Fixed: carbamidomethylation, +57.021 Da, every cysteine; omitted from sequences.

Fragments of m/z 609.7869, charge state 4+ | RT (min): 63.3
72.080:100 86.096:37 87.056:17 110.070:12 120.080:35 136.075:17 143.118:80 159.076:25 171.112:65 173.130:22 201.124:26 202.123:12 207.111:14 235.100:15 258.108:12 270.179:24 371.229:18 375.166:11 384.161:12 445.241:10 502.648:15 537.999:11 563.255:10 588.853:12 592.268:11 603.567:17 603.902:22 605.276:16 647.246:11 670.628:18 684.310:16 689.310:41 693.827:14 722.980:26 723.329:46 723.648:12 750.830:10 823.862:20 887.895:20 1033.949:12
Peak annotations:
y13(2+) 823.86
y14(2+) +Q 887.90
y14(3+) 592.27
y17(3+) +GSF 689.31
y18(3+) +T 722.98
b2 +GI 171.11
b3 +V 270.18
b4 +T 371.23
y11-NH3(2+) 684.31
a2 143.12
precursor-H2O(4+) 605.28
internal TG 159.08
internal VT-CO 173.13
internal VT 201.12
internal EQ 258.11
immonium V 72.08
immonium L/I 86.10
immonium H 110.07
immonium F 120.08
immonium Y 136.08
Proposed sequence: GIVTGSFQFDGHVEQYTHEER (good, 90%)
PTMs: none; Chemical formula: C107H154N30O36; Precursor mass error: +1.8 ppm; Bonds covered: 5 of 20; Protein: Electron transfer flavoprotein alpha subunit (etfA1, I3R858); Organism: Haloferax mediterranei; Observed mass: 2435.118 Da

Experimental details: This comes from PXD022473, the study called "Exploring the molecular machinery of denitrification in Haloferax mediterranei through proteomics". Organism of origin: Haloferax mediterranei ATCC 33500. Proteolysis was carried out with trypsin. How were the ions fragmented? By CID.